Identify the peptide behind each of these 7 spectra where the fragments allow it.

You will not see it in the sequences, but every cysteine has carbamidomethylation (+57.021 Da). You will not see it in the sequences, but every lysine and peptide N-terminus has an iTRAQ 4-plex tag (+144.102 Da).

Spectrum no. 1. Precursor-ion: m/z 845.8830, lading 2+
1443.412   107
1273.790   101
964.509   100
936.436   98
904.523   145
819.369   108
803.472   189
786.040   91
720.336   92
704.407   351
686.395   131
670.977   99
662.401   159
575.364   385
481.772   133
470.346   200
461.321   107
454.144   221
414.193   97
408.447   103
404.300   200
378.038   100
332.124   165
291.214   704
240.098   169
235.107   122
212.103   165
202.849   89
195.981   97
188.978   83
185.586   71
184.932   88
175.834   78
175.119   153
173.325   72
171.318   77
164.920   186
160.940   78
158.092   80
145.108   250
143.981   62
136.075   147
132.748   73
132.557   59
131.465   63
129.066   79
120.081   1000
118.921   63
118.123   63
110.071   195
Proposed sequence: unidentified

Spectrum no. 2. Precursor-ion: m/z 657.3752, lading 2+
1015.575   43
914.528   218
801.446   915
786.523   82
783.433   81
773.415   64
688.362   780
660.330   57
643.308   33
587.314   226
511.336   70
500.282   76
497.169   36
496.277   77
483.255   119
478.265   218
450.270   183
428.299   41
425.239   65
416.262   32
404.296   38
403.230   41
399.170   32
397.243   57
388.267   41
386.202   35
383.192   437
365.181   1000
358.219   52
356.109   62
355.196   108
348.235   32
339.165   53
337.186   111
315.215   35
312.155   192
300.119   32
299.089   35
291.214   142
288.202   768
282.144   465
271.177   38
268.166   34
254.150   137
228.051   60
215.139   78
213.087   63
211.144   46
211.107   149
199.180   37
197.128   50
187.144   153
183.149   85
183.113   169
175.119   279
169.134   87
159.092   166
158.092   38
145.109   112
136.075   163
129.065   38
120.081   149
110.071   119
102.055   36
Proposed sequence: no reliable match

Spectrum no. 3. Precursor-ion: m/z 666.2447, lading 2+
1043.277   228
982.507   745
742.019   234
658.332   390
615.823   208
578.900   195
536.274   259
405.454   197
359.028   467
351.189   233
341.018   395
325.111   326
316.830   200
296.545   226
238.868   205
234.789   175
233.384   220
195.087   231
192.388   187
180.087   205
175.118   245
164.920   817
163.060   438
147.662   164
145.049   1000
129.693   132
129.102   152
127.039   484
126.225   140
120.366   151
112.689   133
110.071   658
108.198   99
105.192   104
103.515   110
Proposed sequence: none found

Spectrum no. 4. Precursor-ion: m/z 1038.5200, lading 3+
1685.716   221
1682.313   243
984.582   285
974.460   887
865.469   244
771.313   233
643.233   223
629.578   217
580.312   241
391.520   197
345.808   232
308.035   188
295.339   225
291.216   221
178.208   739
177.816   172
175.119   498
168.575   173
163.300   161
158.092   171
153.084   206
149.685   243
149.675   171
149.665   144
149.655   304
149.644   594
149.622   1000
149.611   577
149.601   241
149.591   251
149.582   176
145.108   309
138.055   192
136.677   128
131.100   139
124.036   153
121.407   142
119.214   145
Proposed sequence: unknown

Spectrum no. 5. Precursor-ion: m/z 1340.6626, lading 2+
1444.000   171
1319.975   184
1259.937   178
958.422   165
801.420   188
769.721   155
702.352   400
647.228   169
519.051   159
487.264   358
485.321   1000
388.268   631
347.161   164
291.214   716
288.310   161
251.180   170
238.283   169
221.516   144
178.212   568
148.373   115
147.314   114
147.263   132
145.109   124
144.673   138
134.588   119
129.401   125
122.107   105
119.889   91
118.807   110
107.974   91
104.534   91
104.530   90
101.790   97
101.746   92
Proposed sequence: unidentified

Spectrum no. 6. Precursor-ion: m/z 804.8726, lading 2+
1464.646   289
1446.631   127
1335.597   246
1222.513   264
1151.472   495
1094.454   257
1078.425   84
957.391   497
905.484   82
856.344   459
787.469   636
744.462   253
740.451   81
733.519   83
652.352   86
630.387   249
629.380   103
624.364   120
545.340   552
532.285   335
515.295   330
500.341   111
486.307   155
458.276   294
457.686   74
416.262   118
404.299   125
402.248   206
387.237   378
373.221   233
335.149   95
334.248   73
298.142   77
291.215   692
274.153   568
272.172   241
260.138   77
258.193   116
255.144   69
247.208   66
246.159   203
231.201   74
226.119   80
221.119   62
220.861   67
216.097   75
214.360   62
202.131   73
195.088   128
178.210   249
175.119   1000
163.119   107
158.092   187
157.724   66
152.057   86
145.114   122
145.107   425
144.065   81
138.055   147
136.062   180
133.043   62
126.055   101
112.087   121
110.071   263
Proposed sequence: no confident match

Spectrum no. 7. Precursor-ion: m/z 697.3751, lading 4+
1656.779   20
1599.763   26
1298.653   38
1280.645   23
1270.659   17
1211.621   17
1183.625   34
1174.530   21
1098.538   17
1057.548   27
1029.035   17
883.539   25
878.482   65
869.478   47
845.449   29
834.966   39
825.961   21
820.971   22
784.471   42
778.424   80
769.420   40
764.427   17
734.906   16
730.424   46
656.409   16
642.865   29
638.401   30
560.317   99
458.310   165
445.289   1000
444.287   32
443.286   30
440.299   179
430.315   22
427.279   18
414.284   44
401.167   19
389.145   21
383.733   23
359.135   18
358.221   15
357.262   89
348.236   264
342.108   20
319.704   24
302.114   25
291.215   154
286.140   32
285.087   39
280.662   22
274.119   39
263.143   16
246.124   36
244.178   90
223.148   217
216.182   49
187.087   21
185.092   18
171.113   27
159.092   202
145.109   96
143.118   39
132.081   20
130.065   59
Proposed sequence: VLTPTQVMNRPSSISWDGLDPGK
ID confidence: 99%
Ion assignments:
1656.779   20 ?
1599.763   26 ?
1298.653   38 ?
1280.645   23 ?
1270.659   17 ?
1211.621   17 b(21)-NH3 2+
1183.625   34 ?
1174.530   21 ?
1098.538   17 ?
1057.548   27 b(18) 2+
1029.035   17 b(17) 2+
883.539   25 b(7)
878.482   65 b(15) 2+
869.478   47 b(15)-H2O 2+
845.449   29 y(7)
834.966   39 b(14) 2+
825.961   21 b(14)-H2O 2+
820.971   22 ?
784.471   42 b(6)
778.424   80 b(13) 2+
769.420   40 b(13)-H2O 2+
764.427   17 ?
734.906   16 b(12) 2+
730.424   46 y(6)
656.409   16 b(5)
642.865   29 b(10) 2+
638.401   30 b(5)-H2O
560.317   99 y(4)
458.310   165 b(3)
445.289   1000 y(3)
444.287   32 ?
443.286   30 ?
440.299   179 b(3)-H2O
430.315   22 a(3)
427.279   18 y(3)-H2O
414.284   44 ?
401.167   19 internal-DGLD
389.145   21 internal-SWD
383.733   23 ?
359.135   18 internal-WDG
358.221   15 ?
357.262   89 b(2)
348.236   264 y(2)
342.108   20 ?
319.704   24 ?
302.114   25 internal-WD
291.215   154 y(1)
286.140   32 internal-DGL
285.087   39 ?
280.662   22 y(4) 2+
274.119   39 internal-SW
263.143   16 ?
246.124   36 internal-SW-CO
244.178   90 b(1)
223.148   217 y(3) 2+
216.182   49 a(1)
187.087   21 ?
185.092   18 internal-PS
171.113   27 internal-GL
159.092   202 W immonium
145.109   96 cleaved tag
143.118   39 internal-GL-CO
132.081   20 ?
130.065   59 ?

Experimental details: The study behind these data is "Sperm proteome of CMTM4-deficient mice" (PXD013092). The sample was prepared from Mus musculus. Sample conditions: material: sperm; itraq mix: Cmtm4 knockout and wild type. Protein digestion was performed with trypsin. The mass spectrometer was Q Exactive.